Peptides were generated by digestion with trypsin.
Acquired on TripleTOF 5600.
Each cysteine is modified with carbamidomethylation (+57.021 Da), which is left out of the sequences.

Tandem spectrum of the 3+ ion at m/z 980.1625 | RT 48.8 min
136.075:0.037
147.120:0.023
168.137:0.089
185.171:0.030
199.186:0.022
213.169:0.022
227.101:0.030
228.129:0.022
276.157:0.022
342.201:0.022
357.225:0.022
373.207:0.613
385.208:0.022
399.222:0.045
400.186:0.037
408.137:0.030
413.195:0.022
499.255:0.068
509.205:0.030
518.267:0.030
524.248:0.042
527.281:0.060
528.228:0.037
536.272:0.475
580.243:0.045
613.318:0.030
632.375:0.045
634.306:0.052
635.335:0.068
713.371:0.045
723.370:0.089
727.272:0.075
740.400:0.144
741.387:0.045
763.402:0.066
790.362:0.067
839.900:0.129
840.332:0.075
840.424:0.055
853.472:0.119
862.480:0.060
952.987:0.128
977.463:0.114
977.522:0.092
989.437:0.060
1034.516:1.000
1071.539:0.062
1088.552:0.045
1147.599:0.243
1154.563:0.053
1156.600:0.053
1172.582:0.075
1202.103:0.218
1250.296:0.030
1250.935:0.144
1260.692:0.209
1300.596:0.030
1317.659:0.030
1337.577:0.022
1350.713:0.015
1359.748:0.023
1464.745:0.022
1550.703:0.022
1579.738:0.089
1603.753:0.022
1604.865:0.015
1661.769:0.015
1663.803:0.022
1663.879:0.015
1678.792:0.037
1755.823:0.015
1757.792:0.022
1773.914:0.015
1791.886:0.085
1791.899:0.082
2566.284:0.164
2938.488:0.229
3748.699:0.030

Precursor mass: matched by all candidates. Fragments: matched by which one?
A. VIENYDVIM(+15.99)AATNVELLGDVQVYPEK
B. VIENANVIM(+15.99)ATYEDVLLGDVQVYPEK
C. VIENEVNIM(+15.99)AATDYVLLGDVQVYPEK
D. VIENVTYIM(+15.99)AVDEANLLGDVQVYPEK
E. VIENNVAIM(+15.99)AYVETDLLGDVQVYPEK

Answer: B, VIENANVIM(+15.99)ATYEDVLLGDVQVYPEK. In terms of matched b and y ions, the counts are 13 for A, 20 for B, 15 for C, 13 for D and 16 for E.

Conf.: 99%
Interpreted peaks:
| m/z | ion |
|---|---|
| 276.16 | y2 +EK |
| 373.21 | y3 +P |
| 536.27 | y4 +Y |
| 635.34 | y5 +V |
| 763.40 | y6 +Q |
| 862.48 | y7 +V |
| 1034.52 | y9 +GD |
| 1147.60 | y10 +L |
| 1260.69 | y11 +L |
| 1359.75 | y12 +V |
| 342.20 | b3 +VIE |
| 527.28 | b5 +NA |
| 740.40 | b7 +NV |
| 853.47 | b8 +I |
| 1071.54 | b10 +M(+15.99)A |
| 1172.58 | b11 +T |
| 1579.74 | b14 +YED |
| 1678.79 | b15 +V |
| 1791.89 | b16 +L |
| 2566.28 | b23 |
| 518.27 | y4-H2O |
| 723.37 | b7-NH3 |
| 1317.66 | b12-H2O |
| 1661.77 | b15-NH3 |
| 2938.49 | precursor |
| 227.10 | int PE |
| 385.21 | int LGDV |
| 399.22 | int LLGD |
| 136.08 | Y immonium |